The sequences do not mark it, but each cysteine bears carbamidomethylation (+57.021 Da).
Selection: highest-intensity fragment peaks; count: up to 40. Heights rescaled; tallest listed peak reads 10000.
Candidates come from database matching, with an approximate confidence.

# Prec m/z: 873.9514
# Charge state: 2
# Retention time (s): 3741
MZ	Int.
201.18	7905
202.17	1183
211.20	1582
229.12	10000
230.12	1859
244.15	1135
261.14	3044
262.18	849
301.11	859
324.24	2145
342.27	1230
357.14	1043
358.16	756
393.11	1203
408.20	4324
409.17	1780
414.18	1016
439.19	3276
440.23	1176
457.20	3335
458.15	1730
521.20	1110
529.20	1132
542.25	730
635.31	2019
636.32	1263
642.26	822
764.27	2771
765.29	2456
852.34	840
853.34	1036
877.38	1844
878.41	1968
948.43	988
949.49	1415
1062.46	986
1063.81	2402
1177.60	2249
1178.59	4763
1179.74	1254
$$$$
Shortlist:
#1 EVLDIDNAIENIFNK (99%)
Modifications: none
Theoretical neutral mass: 1745.8836 Da
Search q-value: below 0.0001
Fragment ions: 201.18 (a2), 211.20 (b2-H2O), 229.12 (b2), 244.15 (y2-NH3), 261.14 (y2), 324.24 (b3-H2O), 342.27 (b3), 408.20 (y3), 439.19 (b4-H2O or y7++), 457.20 (b4), 521.20 (y4), 542.25 (a5), 635.31 (y5), 764.27 (y6), 852.34 (b8-H2O), 853.34 (b8-NH3), 877.38 (y7), 948.43 (y8), 1062.46 (y9), 1177.60 (y10)

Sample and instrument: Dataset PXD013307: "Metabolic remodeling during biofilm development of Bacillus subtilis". The sample under study is from Bacillus subtilis subsp. subtilis NCIB 3610 = ATCC 6051 = DSM 10. Digestion of the proteins employed trypsin. MS/MS fragmentation: HCD. Fragment m/z values are accurate only to about 0.5.